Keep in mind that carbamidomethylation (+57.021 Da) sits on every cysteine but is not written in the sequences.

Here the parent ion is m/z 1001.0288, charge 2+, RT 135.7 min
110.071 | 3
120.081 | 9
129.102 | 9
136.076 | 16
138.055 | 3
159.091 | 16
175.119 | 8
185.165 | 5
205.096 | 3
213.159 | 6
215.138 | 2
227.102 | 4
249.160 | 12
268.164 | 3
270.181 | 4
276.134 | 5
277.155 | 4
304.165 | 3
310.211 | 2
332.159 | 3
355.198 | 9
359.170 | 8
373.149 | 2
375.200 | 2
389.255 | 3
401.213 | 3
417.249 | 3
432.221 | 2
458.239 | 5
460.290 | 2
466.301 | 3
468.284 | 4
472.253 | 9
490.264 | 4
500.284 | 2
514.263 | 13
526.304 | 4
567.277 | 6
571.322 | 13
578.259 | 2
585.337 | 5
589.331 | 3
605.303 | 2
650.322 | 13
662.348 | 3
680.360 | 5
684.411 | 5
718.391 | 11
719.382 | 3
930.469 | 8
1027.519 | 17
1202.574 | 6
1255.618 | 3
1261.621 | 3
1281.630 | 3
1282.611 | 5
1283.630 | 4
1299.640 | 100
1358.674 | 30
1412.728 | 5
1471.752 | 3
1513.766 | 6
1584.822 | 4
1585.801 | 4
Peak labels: [(175.119, "y1"), (1202.574, "y10"), (1299.640, "y11"), (650.322, "y11²⁺"), (1412.728, "y12"), (1513.766, "y13"), (1584.822, "y14"), (213.159, "b2"), (270.181, "b3"), (417.249, "b4"), (589.331, "b6"), (1281.630, "y11-H2O"), (1282.611, "y11-NH3"), (571.322, "b6-H2O"), (684.411, "b7-H2O"), (185.165, "a2"), (389.255, "a4"), (205.096, "internal GF"), (215.138, "internal TI"), (276.134, "internal GFA"), (304.165, "internal VGF"), (375.200, "internal VGFA"), (120.081, "imm(F)"), (136.076, "imm(Y)")]
Putative IDs:
- LVGFATIPPTYTMSFLSR (90%)
PTMs: none
Formula: C94H145N21O25S
Error: -0.5 ppm
Intensity explained: 49%
Bond coverage: 8 of 17
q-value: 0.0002
Protein: Cytochrome P450 2A5 (Cyp2a5, P20852)
Protein positions: 477-494
Protein's organism: Mus musculus
Probably mixed in: YLWDASVEPDPEKIPSFPPDLGFPER (3+), giving b2 277.155, y3 401.213, b4 578.259, y5 605.303, y6 718.391, y8 930.469, y9 1027.519, y11 1261.621, y12 1358.674, y13 1471.752

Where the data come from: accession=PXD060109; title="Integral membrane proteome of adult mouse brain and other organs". Sample origin: Mus musculus. The sample: genotype: wild type; material: kidney; extract: integral membrane fraction (carbonate-extracted); time: adult. Enzyme: trypsin.